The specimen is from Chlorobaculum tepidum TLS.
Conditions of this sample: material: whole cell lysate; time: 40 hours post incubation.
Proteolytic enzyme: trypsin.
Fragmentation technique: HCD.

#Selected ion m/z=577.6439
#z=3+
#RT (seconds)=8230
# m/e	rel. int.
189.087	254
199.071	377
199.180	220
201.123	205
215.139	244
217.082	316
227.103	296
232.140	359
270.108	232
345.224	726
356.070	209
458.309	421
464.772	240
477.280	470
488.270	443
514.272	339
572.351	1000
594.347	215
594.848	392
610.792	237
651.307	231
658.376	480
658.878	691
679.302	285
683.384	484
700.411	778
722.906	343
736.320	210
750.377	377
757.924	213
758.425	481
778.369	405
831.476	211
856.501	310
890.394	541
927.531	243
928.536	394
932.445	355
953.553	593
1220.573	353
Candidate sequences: no peptide assigned
Neutral mass: 1729.910 Da